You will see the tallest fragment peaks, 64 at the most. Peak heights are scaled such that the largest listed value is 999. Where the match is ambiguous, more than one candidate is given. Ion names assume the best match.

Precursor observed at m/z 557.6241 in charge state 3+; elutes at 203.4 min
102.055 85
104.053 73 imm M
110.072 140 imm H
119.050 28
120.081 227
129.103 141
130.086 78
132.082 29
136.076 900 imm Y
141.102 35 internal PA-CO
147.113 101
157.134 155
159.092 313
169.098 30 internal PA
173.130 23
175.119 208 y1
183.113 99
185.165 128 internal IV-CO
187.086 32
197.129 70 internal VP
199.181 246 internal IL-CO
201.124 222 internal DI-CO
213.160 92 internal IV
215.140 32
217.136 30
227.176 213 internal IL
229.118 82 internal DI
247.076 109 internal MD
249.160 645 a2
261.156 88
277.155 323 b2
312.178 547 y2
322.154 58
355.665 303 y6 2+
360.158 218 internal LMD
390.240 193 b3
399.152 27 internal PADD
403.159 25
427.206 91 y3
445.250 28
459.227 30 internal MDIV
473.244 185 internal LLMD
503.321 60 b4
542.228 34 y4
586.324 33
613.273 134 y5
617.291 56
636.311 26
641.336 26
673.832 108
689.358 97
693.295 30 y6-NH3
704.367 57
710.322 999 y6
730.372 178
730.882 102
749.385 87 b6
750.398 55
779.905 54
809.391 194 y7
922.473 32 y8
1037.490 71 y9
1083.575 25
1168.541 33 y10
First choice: YILLMDIVPADDHR
Reliability: 99%
Lower-ranked matches: none in contention
PTMs: none
Elemental formula: C75H119N19O22S
Theoretical neutral mass: 1669.8498 Da
Intensity explained: 74%
Measured neutral mass: 1669.850 Da
Residues whose order the peaks leave open: Y1-I2

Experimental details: Organism(s): Homo sapiens. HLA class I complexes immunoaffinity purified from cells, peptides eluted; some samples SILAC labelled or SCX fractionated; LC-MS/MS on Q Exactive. Recorded for this sample: material: cells; extract: HLA class I bound peptides (immunoprecipitation); fraction: SCX fraction 2. Fragment ions were generated by HCD.